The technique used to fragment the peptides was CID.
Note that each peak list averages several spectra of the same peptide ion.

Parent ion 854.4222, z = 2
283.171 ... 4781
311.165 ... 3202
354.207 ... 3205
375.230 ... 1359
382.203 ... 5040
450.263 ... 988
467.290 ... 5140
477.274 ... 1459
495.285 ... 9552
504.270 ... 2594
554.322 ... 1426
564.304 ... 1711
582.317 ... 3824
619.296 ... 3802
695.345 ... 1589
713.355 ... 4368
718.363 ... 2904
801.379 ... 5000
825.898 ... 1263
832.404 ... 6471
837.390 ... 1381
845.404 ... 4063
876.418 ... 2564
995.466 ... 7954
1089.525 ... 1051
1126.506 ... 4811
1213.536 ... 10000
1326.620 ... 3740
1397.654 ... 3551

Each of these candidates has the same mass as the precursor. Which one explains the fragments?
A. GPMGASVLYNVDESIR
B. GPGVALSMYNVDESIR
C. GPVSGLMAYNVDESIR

B
Matches among the b and y ions: 10 for A, 18 for B and 10 for C.

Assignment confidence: 0.99
Annotation: 283.171 a4+, 311.165 b4+, 354.207 a5+, 375.230 y3+, 382.203 b5+, 467.290 a6+, 477.274 b6-H2O+, 495.285 b6+, 504.270 y4+, 554.322 a7+, 564.304 b7-H2O+, 582.317 b7+, 619.296 y5+, 695.345 b8-H2O+, 713.355 b8+, 718.363 y6+, 825.898 y15++, 832.404 y7+, 845.404 parent-H2O++, 876.418 b9+, 995.466 y8+, 1089.525 b11+, 1126.506 y9+, 1213.536 y10+, 1326.620 y11+, 1397.654 y12+